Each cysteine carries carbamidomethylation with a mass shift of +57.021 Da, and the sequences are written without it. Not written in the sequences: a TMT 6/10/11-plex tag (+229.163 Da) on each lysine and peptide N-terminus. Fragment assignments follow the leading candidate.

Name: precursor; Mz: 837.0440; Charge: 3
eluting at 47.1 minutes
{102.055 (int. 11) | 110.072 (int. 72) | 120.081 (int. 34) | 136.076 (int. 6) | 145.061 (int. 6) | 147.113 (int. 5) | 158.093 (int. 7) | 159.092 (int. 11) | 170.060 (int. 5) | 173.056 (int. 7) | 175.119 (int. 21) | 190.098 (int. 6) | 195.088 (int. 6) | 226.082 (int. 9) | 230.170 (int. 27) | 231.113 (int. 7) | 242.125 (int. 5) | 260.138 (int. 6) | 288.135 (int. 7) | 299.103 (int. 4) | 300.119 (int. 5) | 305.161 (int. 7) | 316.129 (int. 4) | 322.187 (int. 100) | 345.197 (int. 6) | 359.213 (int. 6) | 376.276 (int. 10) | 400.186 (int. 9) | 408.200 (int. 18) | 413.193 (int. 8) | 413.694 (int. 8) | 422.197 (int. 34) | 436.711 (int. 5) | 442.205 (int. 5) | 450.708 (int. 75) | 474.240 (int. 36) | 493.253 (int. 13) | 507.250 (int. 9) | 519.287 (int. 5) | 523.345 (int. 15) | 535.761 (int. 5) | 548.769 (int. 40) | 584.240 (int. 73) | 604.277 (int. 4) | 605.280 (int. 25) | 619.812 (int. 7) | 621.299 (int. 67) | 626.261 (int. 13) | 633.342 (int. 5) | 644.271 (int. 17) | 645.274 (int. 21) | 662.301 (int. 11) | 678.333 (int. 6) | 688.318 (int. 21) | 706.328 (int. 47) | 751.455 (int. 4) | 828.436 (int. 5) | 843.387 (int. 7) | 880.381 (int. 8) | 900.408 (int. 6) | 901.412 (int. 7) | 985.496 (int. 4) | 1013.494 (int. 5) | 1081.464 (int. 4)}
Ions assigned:
175.119: y1
322.187: y2
621.299: y5
880.381: y8
359.213: b1
474.240: b2
605.280: b3
706.328: b4
843.387: b5
422.197: b5^2
900.408: b6
450.708: b6^2
1013.494: b7
507.250: b7^2
158.093: y1-NH3
305.161: y2-NH3
604.277: y5-NH3
688.318: b4-H2O
413.193: b5-H2O^2
548.769: b8-H2O^2
678.333: a4
985.496: a7
145.061: int. GS
195.088: int. HG
260.138: int. TW-CO
288.135: int. TW
300.119: int. SDP
316.129: int. WE
102.055: imm(E)
110.072: imm(H)
120.081: imm(F)
159.092: imm(W)
230.170: cleaved tag
Leading candidate: EDMTHGLTWEAEGSDPSDFR [0.99]
PTMs: only the fixed ones
Molecular formula: C104[13C]4H158N27[15N]O39S
Cleavages seen: 11 of 19
Source protein: Cardiac-enriched FHL2-interacting protein (CEFIP, D3Z1D3)
Observed mass: 2508.110 Da

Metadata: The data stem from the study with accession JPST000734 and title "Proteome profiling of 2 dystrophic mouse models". Species sampled: Mus musculus. The proteins were cleaved with trypsin. Fragmentation: HCD; instrument: Q Exactive.